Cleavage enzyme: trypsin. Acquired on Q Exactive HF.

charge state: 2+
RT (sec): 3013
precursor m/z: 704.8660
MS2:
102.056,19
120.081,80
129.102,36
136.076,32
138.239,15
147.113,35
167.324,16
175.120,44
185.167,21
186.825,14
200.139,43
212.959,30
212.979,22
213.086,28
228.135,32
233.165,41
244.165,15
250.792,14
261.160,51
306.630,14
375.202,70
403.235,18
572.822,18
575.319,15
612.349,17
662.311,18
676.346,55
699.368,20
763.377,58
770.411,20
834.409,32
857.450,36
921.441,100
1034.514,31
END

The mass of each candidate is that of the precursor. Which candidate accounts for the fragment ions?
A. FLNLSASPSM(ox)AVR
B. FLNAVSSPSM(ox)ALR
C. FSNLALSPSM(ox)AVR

Choice A (FLNLSASPSM(ox)AVR). How many b and y ions match? 8 for A, 4 for B and 3 for C.

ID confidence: 99%
Peak identities:
120.081,immonium F
175.120,y1+
200.139,int LN-CO
228.135,int LN
233.165,a2+
261.160,b2+
375.202,b3+
575.319,b5+
612.349,y6-CH4SO+
676.346,y6+
763.377,y7+
770.411,y8-CH4SO+
834.409,y8+
857.450,y9-CH4SO+
921.441,y9+